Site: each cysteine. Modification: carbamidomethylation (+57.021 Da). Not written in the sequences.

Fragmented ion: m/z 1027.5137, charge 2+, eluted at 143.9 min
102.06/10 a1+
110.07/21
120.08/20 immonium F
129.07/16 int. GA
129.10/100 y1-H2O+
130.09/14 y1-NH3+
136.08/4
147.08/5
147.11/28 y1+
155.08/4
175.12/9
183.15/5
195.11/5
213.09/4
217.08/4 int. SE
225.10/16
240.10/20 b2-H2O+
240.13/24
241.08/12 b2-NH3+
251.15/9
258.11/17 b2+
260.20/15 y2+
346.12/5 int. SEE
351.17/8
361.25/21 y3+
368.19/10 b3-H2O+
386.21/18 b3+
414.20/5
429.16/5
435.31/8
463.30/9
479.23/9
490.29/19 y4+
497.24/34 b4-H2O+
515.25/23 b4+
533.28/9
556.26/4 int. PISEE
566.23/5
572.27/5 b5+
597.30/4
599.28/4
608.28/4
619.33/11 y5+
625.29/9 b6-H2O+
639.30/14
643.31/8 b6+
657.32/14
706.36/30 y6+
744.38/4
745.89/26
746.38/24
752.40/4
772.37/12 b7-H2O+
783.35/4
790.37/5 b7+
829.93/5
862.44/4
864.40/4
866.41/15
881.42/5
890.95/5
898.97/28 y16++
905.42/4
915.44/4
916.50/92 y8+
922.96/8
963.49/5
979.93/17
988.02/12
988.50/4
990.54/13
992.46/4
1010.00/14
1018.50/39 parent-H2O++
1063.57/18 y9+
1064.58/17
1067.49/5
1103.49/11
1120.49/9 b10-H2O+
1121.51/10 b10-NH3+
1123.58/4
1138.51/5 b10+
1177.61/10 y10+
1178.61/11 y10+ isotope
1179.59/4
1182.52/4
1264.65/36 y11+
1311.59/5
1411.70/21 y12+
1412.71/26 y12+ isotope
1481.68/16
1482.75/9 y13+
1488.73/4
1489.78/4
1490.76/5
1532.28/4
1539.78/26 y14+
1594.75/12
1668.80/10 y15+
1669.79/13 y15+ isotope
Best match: EQKEGAFSNFPISEETIK (99%)
Molecular formula: C91H140N22O32 | Theoretical neutral mass: 2053.0004 Da | Bond coverage: 15 of 17 | Precursor neutral mass: 2053.013 Da

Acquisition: Taxon: Homo sapiens. The enzyme used for digestion was trypsin. Which fragmentation method? HCD.